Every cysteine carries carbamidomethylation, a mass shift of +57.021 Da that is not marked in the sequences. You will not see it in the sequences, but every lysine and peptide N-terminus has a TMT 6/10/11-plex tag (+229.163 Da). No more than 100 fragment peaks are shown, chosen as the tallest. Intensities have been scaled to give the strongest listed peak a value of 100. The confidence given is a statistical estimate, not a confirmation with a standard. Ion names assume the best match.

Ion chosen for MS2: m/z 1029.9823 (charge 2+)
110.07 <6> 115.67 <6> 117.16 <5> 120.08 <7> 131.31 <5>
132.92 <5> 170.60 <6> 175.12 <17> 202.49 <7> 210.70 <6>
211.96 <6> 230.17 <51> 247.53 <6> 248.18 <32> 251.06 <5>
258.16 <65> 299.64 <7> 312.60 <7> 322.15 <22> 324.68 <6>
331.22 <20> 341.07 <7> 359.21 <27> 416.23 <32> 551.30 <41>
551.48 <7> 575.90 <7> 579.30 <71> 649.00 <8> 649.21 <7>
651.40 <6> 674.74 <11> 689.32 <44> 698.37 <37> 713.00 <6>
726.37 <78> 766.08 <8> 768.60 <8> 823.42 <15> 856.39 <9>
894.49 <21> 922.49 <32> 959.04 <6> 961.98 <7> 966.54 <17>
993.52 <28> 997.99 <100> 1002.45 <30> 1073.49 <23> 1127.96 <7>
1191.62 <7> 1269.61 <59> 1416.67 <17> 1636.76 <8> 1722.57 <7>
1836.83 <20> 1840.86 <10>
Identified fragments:
ion	m/z
y1 +R	175.12
y2 +M(ox)	322.15
b1 +E	359.21
b2 +G	416.23
b3 +Y	579.30
b4 +F	726.37
b5 +P	823.42
b6 +V	922.49
b7 +A	993.52
b9 +PT	1191.62
y2-CH4SO	258.16
y6-CH4SO	689.32
y9-CH4SO	1002.45
y10-CH4SO	1073.49
y12-CH4SO	1269.61
y13-CH4SO	1416.67
y15-CH4SO	1636.76
a1	331.22
a3	551.30
a4	698.37
a6	894.49
p-CH4SO^2+	997.99
imm F	120.08
tag ion	230.17
Best candidate: EGYFPVAPTDTSQDM(ox)R 99%
Modifications: oxidation on M15
Elemental formula: C86[13C]4H136N21[15N]O31S
Mass error: -3.2 ppm
Share of listed intensity explained: 76%
Backbone bonds with an ion: 10 of 15
Observed mass: 2057.950 Da

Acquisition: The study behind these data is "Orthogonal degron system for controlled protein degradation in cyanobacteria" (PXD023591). This one is from Synechococcus elongatus PCC 7942 = FACHB-805. Sample details: strain: PCC 7942; method: TMT labelling, nanoLC-MS/MS Q Exactive HF-X, HCD DDA; mixed conditions: uninduced, 2 h induced, 4 h induced degron system (3 replicates each). Proteins were cut into peptides with trypsin.